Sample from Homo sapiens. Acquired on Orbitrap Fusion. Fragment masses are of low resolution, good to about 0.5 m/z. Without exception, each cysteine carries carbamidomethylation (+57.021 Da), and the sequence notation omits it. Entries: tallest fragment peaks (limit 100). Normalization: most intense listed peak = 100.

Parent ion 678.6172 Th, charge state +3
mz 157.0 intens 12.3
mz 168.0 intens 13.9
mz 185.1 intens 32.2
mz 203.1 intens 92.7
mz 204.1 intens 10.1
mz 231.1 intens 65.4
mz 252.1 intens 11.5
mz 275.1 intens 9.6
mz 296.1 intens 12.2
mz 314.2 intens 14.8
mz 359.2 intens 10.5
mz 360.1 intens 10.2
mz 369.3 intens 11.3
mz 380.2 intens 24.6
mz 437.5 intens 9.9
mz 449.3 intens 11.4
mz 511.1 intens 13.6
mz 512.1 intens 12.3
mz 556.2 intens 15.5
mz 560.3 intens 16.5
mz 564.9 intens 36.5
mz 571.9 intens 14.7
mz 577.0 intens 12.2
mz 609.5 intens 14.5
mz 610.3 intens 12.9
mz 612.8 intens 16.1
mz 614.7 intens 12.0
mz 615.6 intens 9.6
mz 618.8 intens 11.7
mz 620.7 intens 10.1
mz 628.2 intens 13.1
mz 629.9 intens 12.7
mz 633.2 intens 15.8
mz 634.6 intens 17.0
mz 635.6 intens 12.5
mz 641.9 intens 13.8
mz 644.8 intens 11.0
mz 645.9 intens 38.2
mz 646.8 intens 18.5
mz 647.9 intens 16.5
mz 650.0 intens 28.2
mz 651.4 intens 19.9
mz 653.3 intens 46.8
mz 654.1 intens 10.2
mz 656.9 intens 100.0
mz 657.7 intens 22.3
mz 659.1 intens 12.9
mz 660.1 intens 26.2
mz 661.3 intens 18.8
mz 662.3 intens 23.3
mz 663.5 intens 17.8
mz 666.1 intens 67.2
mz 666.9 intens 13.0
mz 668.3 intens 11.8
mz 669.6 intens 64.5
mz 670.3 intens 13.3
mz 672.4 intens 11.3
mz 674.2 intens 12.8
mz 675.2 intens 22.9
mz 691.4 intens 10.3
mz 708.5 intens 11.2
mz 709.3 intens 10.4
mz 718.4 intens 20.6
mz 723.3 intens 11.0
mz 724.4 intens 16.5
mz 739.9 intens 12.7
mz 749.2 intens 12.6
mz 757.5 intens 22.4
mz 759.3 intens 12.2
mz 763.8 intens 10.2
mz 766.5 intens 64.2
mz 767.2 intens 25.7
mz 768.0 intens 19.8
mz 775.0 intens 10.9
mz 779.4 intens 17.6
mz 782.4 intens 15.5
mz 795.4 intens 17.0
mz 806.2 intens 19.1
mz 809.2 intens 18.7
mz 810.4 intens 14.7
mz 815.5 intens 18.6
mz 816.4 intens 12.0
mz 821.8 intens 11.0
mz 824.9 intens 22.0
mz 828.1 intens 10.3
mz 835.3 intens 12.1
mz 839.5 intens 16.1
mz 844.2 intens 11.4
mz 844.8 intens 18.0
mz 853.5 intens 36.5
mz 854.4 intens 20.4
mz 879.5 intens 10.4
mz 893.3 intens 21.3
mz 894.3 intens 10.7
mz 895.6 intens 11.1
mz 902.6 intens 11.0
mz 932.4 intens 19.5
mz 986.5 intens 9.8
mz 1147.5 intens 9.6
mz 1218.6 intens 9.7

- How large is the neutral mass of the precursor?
  In daltons, 2032.830, from (m/z − 1.00728) × 3.

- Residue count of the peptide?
  It has 18 residues.

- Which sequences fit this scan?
  TESSPSEASQHSMQS[Phospho]PQK[Label:13C(6)15N(2)] [0.99]

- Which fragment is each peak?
  203.1,a2
231.1,b2
380.2,y3
449.3,y4-H3PO4
645.9,precursor-H3PO4(3+)
675.2,y5
723.3,y12(2+)
766.5,y14-H3PO4(2+) or y13(2+)
795.4,y7-H3PO4
806.2,y6
815.5,y14(2+)
853.5,y16-H3PO4(2+)
893.3,y7
894.3,y7 13C
902.6,y16(2+)
932.4,y8-H3PO4
1147.5,y10-H3PO4
1218.6,y11-H3PO4

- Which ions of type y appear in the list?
  y3, y5, y6, y7, y12, y14 and y16.